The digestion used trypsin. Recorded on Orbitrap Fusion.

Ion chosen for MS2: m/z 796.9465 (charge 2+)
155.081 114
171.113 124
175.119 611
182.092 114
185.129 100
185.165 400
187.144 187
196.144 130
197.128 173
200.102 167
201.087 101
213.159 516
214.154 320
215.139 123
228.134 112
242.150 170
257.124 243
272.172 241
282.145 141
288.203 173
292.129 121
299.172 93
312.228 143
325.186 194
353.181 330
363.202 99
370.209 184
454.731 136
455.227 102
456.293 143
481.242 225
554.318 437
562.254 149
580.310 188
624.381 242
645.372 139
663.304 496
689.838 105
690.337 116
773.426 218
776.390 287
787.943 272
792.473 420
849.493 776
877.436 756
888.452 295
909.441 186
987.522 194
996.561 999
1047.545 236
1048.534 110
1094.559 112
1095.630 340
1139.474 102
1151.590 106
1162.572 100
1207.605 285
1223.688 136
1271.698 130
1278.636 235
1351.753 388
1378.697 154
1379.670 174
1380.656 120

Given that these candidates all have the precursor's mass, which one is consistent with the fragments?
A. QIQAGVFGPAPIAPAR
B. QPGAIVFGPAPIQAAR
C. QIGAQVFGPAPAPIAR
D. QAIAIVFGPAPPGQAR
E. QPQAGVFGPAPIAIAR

QIGAQVFGPAPAPIAR, candidate C.

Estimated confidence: almost certain
Assignments: y1 +R at 175.119, y4 +PIA at 456.293, y6 +PA at 624.381, y8 +PA at 792.473, y9 +G at 849.493, y10 +F at 996.561, y11 +V at 1095.630, y12 +Q at 1223.688, y14 +GA at 1351.753, b2 +QI at 242.150, b3 +G at 299.172, b4 +A at 370.209, b3-NH3 at 282.145, b4-NH3 at 353.181, b5-NH3 at 481.242, b6-NH3 at 580.310, a2 at 214.154, precursor-H2O++ at 787.943, GAQ internal at 257.124
Probable second peptide in the scan: LVVAGYVDQGGSGIVR/2 at m/z 795.43, with b2 at 213.159, b3 at 312.228, y7 at 645.372, y8 at 773.426, y9 at 888.452, y10 at 987.522, y12 at 1207.605, y13 at 1278.636